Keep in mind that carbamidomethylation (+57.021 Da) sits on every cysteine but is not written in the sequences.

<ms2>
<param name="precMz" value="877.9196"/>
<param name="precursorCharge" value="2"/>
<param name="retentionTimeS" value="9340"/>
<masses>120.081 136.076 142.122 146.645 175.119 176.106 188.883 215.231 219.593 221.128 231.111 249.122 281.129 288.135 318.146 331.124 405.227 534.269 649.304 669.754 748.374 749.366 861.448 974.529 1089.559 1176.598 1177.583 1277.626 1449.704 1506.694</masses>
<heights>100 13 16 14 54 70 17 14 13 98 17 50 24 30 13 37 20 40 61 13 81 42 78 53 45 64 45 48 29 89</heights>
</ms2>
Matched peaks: 120.081 is imm(F) | 175.119 is y1 | 221.128 is a2 | 231.111 is b2-H2O | 249.122 is b2 | 288.135 is b3-H2O | 331.124 is int(TGGD) | 405.227 is y3 | 534.269 is y4 | 649.304 is y5 | 748.374 is y6 | 861.448 is y7 | 974.529 is y8 | 1089.559 is y9 | 1176.598 is y10 | 1277.626 is y11 | 1449.704 is y13 | 1506.694 is y14
Likeliest peptide: FTGGDTSDLLVDEMVR [near certain]
Elemental formula: C74H119N19O28S
Calculated monoisotopic mass: 1753.8193 Da
Mass error: +3.1 ppm
Matched intensity: 77%
Cleavages seen: 12 of 15
Source protein: PPIase cyclophilin-type domain-containing protein (LOC112293731, A0A2K1J9Z3)
Protein's organism: Physcomitrium patens
Residues whose order the peaks leave open: F1-T2, G4-D5, M14-V15

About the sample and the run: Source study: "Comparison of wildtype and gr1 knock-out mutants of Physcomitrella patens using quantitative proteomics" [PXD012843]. The sample is from Physcomitrium patens. The sample: material: protonema; treatment: high light; time: 1 h; mixed genotypes: wild type background (plastid roGFP2 sensor line) and gr1 knockout. Enzymatic digestion was performed using trypsin. The measurements used Q Exactive as the mass spectrometer and HCD for fragmentation.